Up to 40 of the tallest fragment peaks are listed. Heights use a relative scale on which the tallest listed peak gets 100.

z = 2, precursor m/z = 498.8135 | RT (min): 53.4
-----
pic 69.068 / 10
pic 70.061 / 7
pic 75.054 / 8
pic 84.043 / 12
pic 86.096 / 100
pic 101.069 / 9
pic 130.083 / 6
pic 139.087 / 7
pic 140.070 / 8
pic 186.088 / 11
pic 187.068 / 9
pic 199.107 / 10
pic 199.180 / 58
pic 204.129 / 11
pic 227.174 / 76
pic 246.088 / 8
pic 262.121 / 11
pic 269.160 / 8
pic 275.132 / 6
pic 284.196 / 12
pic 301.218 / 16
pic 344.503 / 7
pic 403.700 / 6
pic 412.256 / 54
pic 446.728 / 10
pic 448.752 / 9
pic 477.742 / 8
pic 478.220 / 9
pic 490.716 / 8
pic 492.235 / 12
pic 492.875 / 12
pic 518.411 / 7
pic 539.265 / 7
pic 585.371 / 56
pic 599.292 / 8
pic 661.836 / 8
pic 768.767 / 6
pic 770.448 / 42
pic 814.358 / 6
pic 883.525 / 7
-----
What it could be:
  ILGQPSLIR, probability 95%
Molecular formula: C45H81N13O12
Calculated monoisotopic mass: 995.6128 Da
Precursor error: -0.3 ppm
Explained intensity: 64%
Bond coverage: 4 of 8
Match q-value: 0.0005
Precursor neutral mass: 995.612 Da
Residues the ladder does not order: P5-R9
Fragment ions:
- imm. Q-NH3, 84.043
- imm. L/I, 86.096
- imm. Q, 101.069
- internal-GQ, 186.088
- a2, 199.180
- b2, 227.174
- b3, 284.196
- b4, 412.256
- y5, 585.371
- y7, 770.448
- y8, 883.525

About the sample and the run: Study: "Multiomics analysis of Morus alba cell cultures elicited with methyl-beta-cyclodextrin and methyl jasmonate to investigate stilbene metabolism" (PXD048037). The sample derives from Morus alba. Sample details: material: suspension culture cells; extract: total protein, phenol extraction, tryptic digest. Protease for the digest: trypsin. Instrument and fragmentation method: 6550 iFunnel Q-TOF LC/MS, CID.